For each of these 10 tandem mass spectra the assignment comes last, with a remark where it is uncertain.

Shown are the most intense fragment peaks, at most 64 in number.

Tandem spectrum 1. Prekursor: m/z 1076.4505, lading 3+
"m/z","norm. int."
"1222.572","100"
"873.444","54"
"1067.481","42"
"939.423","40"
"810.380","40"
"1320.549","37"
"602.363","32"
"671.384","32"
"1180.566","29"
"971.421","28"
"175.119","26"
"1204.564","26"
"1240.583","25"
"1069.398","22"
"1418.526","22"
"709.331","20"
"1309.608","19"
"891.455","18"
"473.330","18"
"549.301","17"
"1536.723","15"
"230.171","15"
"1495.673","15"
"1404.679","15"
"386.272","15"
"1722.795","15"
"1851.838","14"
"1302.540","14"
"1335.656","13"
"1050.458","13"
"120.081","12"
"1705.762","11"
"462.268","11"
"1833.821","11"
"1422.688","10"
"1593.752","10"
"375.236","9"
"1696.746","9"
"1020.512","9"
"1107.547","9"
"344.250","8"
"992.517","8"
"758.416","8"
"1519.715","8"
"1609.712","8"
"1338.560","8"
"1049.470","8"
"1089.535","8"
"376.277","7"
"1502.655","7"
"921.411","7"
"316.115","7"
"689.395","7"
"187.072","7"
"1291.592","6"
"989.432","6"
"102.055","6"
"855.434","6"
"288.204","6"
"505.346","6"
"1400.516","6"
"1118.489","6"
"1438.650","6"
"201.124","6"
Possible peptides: {"(tmt)-RFS(ph)SS(ph)DFSDLSNGEELQETC(cam)SSSLR": "30%", "(tmt)-RFSS(ph)S(ph)DFSDLSNGEELQETC(cam)SSSLR": "20%", "(tmt)-RFS(ph)SSDFS(ph)DLSNGEELQETC(cam)SSSLR": "20%", "(tmt)-RFSS(ph)SDFS(ph)DLSNGEELQETC(cam)SSSLR": "10%"}
Peaks accounted for, assuming the first: {"y1": 175.119, "y2": 288.204, "y3": 375.236, "y4": 462.268, "y5": 549.301, "y6": 709.331, "y7": 810.380, "y8": 939.423, "y9": 1067.481, "y10": 1180.566, "y11": 1309.608, "y12": 1438.650, "y13": 1495.673, "y14": 1609.712, "y15": 1696.746, "b1": 386.272, "b6": 1069.398, "b9": 1418.526, "y8-H2O": 921.411, "y9-H2O": 1049.470, "y9-NH3": 1050.458, "y11-H2O": 1291.592, "b3-H3PO4": 602.363, "b4-H3PO4": 689.395, "b6-H3PO4": 971.421, "b7-H3PO4": 1118.489, "b9-H3PO4": 1320.549, "b9-H2O": 1400.516, "a2": 505.346, "internal-GE": 187.072, "internal-LS": 201.124, "internal-GEE": 316.115, "imm. E": 102.055, "imm. F": 120.081, "whole tag": 230.171}

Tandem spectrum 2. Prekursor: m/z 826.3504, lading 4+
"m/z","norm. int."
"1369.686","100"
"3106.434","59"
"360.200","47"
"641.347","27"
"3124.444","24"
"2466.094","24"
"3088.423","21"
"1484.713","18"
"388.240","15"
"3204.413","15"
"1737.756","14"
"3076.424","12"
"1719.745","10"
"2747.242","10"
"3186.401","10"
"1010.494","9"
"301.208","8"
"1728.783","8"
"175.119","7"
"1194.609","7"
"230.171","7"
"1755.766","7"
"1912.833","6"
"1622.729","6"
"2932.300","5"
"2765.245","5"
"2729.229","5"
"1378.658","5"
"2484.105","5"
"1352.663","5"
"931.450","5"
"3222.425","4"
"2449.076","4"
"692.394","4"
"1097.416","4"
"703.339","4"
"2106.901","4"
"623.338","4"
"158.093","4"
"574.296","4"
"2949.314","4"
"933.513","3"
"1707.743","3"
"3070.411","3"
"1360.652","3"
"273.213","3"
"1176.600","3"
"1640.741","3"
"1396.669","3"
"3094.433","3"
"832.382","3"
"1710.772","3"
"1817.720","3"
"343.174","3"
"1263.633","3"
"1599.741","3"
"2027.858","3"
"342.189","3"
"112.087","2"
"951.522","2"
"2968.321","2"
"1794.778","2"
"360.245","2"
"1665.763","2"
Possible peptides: {"(tmt)-ASPSS(ph)PGRQDS(ph)DEDDGPQRVEEVDQGR": "75%", "(tmt)-ASPS(ph)SPGRQDS(ph)DEDDGPQRVEEVDQGR": "20%"}
Peaks accounted for, assuming the first: {"y1": 175.119, "y3": 360.200, "y5": 574.296, "y6": 703.339, "y7": 832.382, "y8": 931.450, "y12": 1369.686, "y13": 1484.713, "y14": 1599.741, "y15": 1728.783, "b1": 301.208, "b2": 388.240, "y1-NH3": 158.093, "y3-H2O": 342.189, "y3-NH3": 343.174, "y12-NH3": 1352.663, "y15-H2O": 1710.772, "y17-H3PO4": 1912.833, "y18-H3PO4": 2027.858, "y22-H3PO4": 2466.094, "b5-H3PO4": 641.347, "b8-H3PO4": 951.522, "b10-H3PO4": 1194.609, "a1": 273.213, "a2": 360.245, "imm. R-NH3": 112.087, "whole tag": 230.171}

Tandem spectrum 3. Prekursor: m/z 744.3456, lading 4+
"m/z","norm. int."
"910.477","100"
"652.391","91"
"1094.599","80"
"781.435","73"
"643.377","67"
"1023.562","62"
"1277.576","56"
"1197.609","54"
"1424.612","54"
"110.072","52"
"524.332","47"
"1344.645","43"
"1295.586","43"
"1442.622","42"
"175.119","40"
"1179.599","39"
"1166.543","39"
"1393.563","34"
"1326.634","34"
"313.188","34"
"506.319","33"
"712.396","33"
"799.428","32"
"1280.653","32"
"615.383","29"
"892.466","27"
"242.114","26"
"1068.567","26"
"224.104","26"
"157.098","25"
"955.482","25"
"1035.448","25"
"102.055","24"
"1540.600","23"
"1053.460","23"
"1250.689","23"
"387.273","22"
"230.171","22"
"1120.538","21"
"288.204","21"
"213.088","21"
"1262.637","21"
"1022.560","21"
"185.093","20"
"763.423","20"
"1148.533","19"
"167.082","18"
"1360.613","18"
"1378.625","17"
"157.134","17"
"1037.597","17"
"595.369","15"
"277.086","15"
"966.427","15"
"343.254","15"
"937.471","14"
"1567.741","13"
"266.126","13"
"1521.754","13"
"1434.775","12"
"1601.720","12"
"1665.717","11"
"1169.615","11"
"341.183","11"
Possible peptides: {"(tmt)-RQES(ph)SS(ph)SLEM(ox)PSGVALEEGAHVLR": "30%", "(tmt)-RQESS(ph)S(ph)SLEM(ox)PSGVALEEGAHVLR": "30%", "(tmt)-RQES(ph)SSS(ph)LEM(ox)PSGVALEEGAHVLR": "15%", "(tmt)-RQESS(ph)SS(ph)LEM(ox)PSGVALEEGAHVLR": "10%"}
Peaks accounted for, assuming the first: {"y1": 175.119, "y2": 288.204, "y3": 387.273, "y4": 524.332, "y5": 595.369, "y6": 652.391, "y7": 781.435, "y8": 910.477, "y9": 1023.562, "y10": 1094.599, "y12": 1250.689, "y14": 1434.775, "b3": 643.377, "b9": 1393.563, "b10": 1540.600, "y4-H2O": 506.319, "y7-H2O": 763.423, "y8-H2O": 892.466, "b3-H2O 2+": 313.188, "b4-H3PO4": 712.396, "b5-H3PO4": 799.428, "b6-H3PO4": 966.427, "b7-H3PO4": 1053.460, "b8-H3PO4": 1166.543, "b9-H3PO4": 1295.586, "b10-H3PO4": 1442.622, "a3": 615.383, "internal-GV": 157.098, "internal-PS-H2O": 167.082, "internal-PS": 185.093, "internal-PSG-H2O": 224.104, "internal-PSG": 242.114, "internal-GAH": 266.126, "internal-EM(ox)": 277.086, "internal-PSGV": 341.183, "imm. E": 102.055, "imm. H": 110.072, "whole tag": 230.171}

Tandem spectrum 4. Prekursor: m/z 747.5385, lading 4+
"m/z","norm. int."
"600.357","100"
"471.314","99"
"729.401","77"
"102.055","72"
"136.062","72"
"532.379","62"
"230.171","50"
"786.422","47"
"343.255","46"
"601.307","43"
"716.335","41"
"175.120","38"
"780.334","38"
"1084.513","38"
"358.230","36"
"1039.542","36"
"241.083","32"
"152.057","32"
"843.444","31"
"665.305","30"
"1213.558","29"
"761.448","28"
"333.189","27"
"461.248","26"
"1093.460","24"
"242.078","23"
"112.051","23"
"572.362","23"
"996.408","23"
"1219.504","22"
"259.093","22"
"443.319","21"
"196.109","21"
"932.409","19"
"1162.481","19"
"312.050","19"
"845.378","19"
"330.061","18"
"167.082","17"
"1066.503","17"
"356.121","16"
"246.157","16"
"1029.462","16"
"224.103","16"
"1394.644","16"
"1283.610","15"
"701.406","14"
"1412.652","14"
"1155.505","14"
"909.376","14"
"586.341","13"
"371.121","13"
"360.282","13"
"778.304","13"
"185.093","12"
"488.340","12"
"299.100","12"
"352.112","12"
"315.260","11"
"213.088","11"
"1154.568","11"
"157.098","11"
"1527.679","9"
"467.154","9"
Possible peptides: {"(tmt)-LQEEGGGS(ph)DEEETGS(ph)PSEDGM(ox)QSAR": "95%"}
Peaks accounted for: {"y1": 175.120, "y2": 246.157, "y3": 333.189, "y4": 461.248, "y6": 665.305, "y7": 780.334, "y8": 909.376, "y9": 996.408, "y10": 1093.460, "b1": 343.255, "b2": 471.314, "b3": 600.357, "b4": 729.401, "b5": 786.422, "b6": 843.444, "y6-CH4SO": 601.307, "y7-CH4SO": 716.335, "y8-CH4SO": 845.378, "y9-CH4SO": 932.409, "y10-CH4SO": 1029.462, "y11-H3PO4": 1162.481, "y12-H3PO4": 1219.504, "b9-H3PO4": 1084.513, "b10-H3PO4": 1213.558, "a1": 315.260, "a2": 443.319, "a3": 572.362, "a4": 701.406, "internal-PS-CO": 157.098, "internal-PS-H2O": 167.082, "internal-PS": 185.093, "internal-EE-H2O": 241.083, "internal-EE": 259.093, "imm. E": 102.055, "whole tag": 230.171}

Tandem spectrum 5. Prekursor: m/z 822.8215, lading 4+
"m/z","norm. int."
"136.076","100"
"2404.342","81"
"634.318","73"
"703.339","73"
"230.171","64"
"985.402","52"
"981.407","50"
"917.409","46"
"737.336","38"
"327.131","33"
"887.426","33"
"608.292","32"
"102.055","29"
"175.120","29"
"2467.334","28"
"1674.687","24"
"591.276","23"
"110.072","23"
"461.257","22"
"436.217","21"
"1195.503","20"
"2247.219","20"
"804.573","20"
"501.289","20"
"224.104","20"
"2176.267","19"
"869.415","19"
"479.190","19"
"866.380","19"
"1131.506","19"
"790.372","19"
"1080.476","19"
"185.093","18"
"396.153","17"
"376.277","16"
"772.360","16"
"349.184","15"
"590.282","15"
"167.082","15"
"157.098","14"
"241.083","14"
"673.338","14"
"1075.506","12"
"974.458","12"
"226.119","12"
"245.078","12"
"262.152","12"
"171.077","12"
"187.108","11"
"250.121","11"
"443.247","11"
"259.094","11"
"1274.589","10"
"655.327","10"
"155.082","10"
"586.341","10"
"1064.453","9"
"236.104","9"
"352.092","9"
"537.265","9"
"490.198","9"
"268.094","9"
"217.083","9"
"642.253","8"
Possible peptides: {"(tmt)-SGSM(ox)EEDVDTS(ph)PGGDYYTSPSS(ph)PTSSSR": "75%", "(tmt)-SGSM(ox)EEDVDT(ph)SPGGDYYTSPSS(ph)PTSSSR": "10%", "(tmt)-SGSM(ox)EEDVDTSPGGDY(ph)YTSPSS(ph)PTSSSR": "5%", "(tmt)-SGSM(ox)EEDVDTSPGGDYY(ph)TSPSS(ph)PTSSSR": "5%"}
Peaks accounted for, assuming the first: {"y1": 175.120, "y2": 262.152, "y3": 349.184, "y4": 436.217, "y5": 537.265, "y6": 634.318, "y9": 985.402, "b3": 461.257, "b4": 608.292, "b5": 737.336, "b6": 866.380, "b7": 981.407, "b8": 1080.476, "b9": 1195.503, "y7-H3PO4": 703.339, "y8-H3PO4": 790.372, "y9-H3PO4": 887.426, "y10-H3PO4": 974.458, "y11-H3PO4": 1075.506, "b3-H2O": 443.247, "b4-H2O": 590.282, "b5-CH4SO": 673.338, "b7-CH4SO": 917.409, "b9-CH4SO": 1131.506, "internal-PG": 155.082, "internal-SP-CO": 157.098, "internal-SP-H2O": 167.082, "internal-SP": 185.093, "internal-DT": 217.083, "internal-EE-H2O": 241.083, "internal-ED": 245.078, "internal-EE": 259.094, "internal-PGGD": 327.131, "internal-PSS(ph)": 352.092, "internal-PGGDY": 490.198, "imm. E": 102.055, "imm. Y": 136.076, "whole tag": 230.171}

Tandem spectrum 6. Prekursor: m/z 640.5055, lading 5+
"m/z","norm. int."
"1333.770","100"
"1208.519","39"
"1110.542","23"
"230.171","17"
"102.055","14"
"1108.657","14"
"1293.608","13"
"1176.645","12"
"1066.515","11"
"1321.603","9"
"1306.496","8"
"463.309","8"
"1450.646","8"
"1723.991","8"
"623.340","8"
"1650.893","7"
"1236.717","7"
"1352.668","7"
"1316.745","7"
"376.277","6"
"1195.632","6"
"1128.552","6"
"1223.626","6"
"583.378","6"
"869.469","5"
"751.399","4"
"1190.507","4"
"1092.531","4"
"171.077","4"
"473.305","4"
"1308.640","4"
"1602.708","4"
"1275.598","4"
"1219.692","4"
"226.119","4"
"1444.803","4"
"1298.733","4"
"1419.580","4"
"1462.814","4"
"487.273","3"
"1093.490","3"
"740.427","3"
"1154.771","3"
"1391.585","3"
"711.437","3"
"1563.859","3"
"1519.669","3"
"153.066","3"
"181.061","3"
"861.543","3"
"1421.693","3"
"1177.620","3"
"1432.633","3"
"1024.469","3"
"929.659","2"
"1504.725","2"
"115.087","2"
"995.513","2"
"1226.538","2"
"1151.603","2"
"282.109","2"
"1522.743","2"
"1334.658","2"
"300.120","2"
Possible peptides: {"(tmt)-SRPTS(ph)EGS(ph)DIESTEPQK(tmt)QC(cam)SK(tmt)": "60%", "(tmt)-SRPT(ph)SEGS(ph)DIESTEPQK(tmt)QC(cam)SK(tmt)": "35%"}
Peaks accounted for, assuming the first: {"y1": 376.277, "y2": 463.309, "y3": 623.340, "y4": 751.399, "y5": 1108.657, "y6": 1236.717, "y7": 1333.770, "y8": 1462.814, "y9": 1563.859, "y10": 1650.893, "b2": 473.305, "b7": 1024.469, "b9": 1306.496, "b10": 1419.580, "y6-NH3": 1219.692, "y7-NH3": 1316.745, "y8-H2O": 1444.803, "y13-H2O 2+": 995.513, "b5-H3PO4": 740.427, "b6-H3PO4": 869.469, "b8-H3PO4": 1093.490, "b9-H3PO4": 1208.519, "b10-H3PO4": 1321.603, "b11-H3PO4": 1450.646, "a10": 1391.585, "internal-PQ": 226.119, "internal-PQK(tmt)": 583.378, "internal-PQK(tmt)Q": 711.437, "imm. E": 102.055, "whole tag": 230.171}

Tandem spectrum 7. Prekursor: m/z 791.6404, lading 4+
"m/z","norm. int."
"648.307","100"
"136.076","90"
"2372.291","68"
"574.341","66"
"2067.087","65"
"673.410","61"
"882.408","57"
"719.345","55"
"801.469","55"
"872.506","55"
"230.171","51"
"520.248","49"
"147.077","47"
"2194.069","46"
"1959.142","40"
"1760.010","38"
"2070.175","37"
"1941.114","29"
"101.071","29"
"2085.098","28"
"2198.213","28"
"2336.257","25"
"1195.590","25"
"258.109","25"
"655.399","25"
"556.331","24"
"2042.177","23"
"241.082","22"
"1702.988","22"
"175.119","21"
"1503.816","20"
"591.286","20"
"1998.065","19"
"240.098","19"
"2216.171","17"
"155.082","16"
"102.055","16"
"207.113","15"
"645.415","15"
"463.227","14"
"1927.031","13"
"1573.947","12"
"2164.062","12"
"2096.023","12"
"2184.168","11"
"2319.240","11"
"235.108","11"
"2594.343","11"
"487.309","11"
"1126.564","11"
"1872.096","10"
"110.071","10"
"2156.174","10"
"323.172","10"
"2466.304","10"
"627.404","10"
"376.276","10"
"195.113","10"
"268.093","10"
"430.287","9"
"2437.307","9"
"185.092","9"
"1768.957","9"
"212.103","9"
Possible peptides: {"(tmt)-SLGSVQAPSYGARPVS(ph)SAASVYAGAGGSGSR": "40%", "(tmt)-SLGSVQAPSYGARPVSS(ph)AASVYAGAGGSGSR": "35%", "(tmt)-SLGSVQAPSYGARPVSSAAS(ph)VYAGAGGSGSR": "15%", "(tmt)-SLGSVQAPS(ph)YGARPVSSAASVYAGAGGSGSR": "5%"}
Peaks accounted for, assuming the first: {"y1": 175.119, "y5": 463.227, "y6": 520.248, "y7": 591.286, "y8": 648.307, "y9": 719.345, "y10": 882.408, "b2": 430.287, "b3": 487.309, "b4": 574.341, "b5": 673.410, "b6": 801.469, "b7": 872.506, "b13": 1503.816, "y24-H3PO4": 2194.069, "b4-H2O": 556.331, "b5-H2O": 655.399, "b16-H3PO4": 1768.957, "b18-H3PO4": 1927.031, "b19-H3PO4": 1998.065, "b20-H3PO4": 2085.098, "b21-H3PO4": 2184.168, "a5": 645.415, "internal-PS": 185.092, "internal-YA-CO": 207.113, "internal-YA": 235.108, "imm. Q": 101.071, "imm. Y": 136.076, "whole tag": 230.171}

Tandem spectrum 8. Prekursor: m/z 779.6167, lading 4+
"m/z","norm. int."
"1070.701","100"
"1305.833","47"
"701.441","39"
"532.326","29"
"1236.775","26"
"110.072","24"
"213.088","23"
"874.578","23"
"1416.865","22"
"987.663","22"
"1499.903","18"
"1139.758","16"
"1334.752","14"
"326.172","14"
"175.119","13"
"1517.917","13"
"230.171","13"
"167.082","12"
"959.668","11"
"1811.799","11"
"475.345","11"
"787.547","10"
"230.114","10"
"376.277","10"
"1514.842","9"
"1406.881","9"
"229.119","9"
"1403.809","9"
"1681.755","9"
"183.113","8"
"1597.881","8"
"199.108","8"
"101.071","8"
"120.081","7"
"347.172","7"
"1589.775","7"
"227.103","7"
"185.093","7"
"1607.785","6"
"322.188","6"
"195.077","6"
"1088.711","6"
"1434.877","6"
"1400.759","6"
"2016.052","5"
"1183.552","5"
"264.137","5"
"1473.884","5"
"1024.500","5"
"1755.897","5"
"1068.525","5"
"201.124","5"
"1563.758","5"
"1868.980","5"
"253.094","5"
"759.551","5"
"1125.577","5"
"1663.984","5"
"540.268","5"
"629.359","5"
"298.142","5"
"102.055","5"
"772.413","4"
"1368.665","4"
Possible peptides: {"(tmt)-ALSSLHGDDQDS(ph)EDEVLT(ph)IPEVK(tmt)": "85%"}
Peaks accounted for: {"y1": 376.277, "y2": 475.345, "b5": 701.441, "b9": 1125.577, "b11": 1368.665, "b14-H3PO4": 1681.755, "imm. Q": 101.071, "imm. E": 102.055, "imm. H": 110.072, "whole tag": 230.171}

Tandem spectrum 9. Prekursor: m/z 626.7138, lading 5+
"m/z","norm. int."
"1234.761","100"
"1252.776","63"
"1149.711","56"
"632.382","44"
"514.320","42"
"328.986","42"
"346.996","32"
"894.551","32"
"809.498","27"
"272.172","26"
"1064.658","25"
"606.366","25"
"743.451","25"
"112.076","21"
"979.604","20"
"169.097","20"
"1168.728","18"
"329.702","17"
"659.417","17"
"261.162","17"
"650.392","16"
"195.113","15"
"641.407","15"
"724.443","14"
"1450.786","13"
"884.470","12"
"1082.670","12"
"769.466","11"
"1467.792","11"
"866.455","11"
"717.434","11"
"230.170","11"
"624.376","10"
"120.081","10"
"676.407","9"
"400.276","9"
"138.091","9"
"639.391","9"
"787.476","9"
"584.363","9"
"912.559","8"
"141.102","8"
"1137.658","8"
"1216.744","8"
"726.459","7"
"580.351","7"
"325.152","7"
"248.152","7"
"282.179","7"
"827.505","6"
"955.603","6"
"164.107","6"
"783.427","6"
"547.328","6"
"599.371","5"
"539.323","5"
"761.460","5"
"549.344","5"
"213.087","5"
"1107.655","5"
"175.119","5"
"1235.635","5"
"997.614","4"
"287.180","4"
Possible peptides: {"(tmt)-GLNPDGTPALSTLGGFS(ph)PASK(tmt)PSS(ph)PR": "45%", "(tmt)-GLNPDGTPALSTLGGFS(ph)PASK(tmt)PS(ph)SPR": "20%", "(tmt)-GLNPDGTPALSTLGGFS(ph)PAS(ph)K(tmt)PSSPR": "10%", "(tmt)-GLNPDGTPALS(ph)TLGGFSPASK(tmt)PSS(ph)PR": "5%"}
Peaks accounted for, assuming the first: {"y1": 175.119, "y2": 272.172, "y9": 1235.635, "b2": 400.276, "b3": 514.320, "b6": 783.427, "b7": 884.470, "y9-H3PO4": 1137.658, "b7-H2O": 866.455, "imm. F": 120.081, "whole tag": 230.170}

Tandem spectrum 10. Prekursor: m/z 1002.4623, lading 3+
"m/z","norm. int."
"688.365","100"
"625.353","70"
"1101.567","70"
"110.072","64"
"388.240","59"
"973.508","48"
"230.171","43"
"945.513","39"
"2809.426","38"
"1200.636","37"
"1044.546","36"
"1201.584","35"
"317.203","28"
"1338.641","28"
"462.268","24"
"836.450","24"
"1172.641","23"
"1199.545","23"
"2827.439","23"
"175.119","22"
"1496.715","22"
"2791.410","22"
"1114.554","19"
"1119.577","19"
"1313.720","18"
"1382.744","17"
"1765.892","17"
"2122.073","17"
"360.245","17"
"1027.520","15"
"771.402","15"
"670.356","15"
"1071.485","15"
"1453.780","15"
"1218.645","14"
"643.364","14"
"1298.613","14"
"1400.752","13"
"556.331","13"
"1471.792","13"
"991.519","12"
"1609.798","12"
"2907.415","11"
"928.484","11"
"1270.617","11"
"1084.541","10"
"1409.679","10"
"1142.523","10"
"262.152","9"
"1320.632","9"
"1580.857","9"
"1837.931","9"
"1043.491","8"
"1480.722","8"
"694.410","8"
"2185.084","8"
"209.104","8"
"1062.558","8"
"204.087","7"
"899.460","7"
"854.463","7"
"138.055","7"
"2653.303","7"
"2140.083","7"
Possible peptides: {"(tmt)-SAPAS(ph)PNHAGVLSAHSSGAQT(ph)PESLSR": "99%"}
Peaks accounted for: {"y1": 175.119, "y2": 262.152, "y4": 462.268, "y6": 688.365, "b1": 317.203, "b2": 388.240, "b4": 556.331, "b8": 1071.485, "b9": 1142.523, "b10": 1199.545, "b11": 1298.613, "y6-H2O": 670.356, "y7-H3PO4": 771.402, "y8-H3PO4": 899.460, "y10-H3PO4": 1027.520, "y11-H3PO4": 1114.554, "y12-H3PO4": 1201.584, "y13-H3PO4": 1338.641, "y14-H3PO4": 1409.679, "y15-H3PO4": 1496.715, "y16-H3PO4": 1609.798, "y18-H3PO4": 1765.892, "y22-H3PO4": 2185.084, "b5-H3PO4": 625.353, "b7-H3PO4": 836.450, "b8-H3PO4": 973.508, "b9-H3PO4": 1044.546, "b10-H3PO4": 1101.567, "b11-H3PO4": 1200.636, "b12-H3PO4": 1313.720, "b13-H3PO4": 1400.752, "b13-H2O": 1480.722, "b14-H3PO4": 1471.792, "a2": 360.245, "a8": 1043.491, "a11": 1270.617, "internal-HA": 209.104, "imm. H": 110.072, "whole tag": 230.171}

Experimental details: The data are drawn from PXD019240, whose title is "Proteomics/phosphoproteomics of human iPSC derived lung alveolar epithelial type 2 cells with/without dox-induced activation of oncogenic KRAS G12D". The sample under study is from Homo sapiens. The proteins underwent trypsin digestion. MS/MS acquired on Q Exactive HF-X. Charge deconvolution was applied to those fragments whose charge was readable.